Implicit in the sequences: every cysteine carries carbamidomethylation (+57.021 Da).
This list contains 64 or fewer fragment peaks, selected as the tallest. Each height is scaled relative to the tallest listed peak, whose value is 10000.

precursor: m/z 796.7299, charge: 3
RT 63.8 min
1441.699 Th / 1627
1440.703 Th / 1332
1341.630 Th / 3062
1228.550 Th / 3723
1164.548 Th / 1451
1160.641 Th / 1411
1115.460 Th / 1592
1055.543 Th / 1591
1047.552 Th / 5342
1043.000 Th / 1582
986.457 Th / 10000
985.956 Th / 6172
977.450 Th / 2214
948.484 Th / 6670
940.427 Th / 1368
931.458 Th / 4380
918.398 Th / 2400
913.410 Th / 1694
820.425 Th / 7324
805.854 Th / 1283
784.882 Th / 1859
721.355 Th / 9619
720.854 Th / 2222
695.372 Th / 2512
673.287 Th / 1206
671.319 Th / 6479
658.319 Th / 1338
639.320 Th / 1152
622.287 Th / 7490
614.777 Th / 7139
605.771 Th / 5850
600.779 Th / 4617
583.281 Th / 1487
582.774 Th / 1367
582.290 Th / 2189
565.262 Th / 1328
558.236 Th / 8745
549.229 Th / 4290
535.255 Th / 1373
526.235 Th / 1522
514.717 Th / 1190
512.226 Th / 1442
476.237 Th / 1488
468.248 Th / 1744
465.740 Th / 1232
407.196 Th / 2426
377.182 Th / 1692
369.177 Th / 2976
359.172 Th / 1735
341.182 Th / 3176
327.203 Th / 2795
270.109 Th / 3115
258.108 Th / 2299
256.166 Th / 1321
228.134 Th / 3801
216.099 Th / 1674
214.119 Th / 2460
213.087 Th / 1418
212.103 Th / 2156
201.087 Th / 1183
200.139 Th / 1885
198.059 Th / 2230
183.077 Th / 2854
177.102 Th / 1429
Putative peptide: MM[+15.9949]HTRPEESLLVQVVSQMEK
ID confidence: 75%
Runners-up: M[+15.9949]MHTRPEESLLVQVVSQMEK [25%]
Positional isomers that this scan does not fully resolve.
Observed mass: 2387.168 Da
Assignments (best match): internal VQ-CO = 200.139 | internal SQ = 216.099 | internal VQ = 228.134 | internal VQV = 327.203 | y3 = 407.196 | y8-H2O^2 = 465.740 | b8^2 = 514.717 | y4 = 535.255 | b9-H2O^2 = 549.229 | b9^2 = 558.236 | b10-H2O^2 = 605.771 | b10^2 = 614.777 | y5 = 622.287 | b11^2 = 671.319 | b5 = 673.287 | b12^2 = 720.854 | y6 = 721.355 | b13^2 = 784.882 | y7 = 820.425 | y8-NH3 = 931.458 | y8 = 948.484 | y9 = 1047.552 | b9 = 1115.460 | y10 = 1160.641 | b10-CH4SO = 1164.548 | b10 = 1228.550 | b11 = 1341.630 | b12 = 1440.703 | b12+i = 1441.699

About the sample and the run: The runs appear to be proteomic (1 µg total) injections of what may be sand samples, possibly extracted with acetic acid. They fall into two groups (e1 and e2) with three runs each. The peptides result from digestion with trypsin. The spectra were recorded with HCD fragmentation.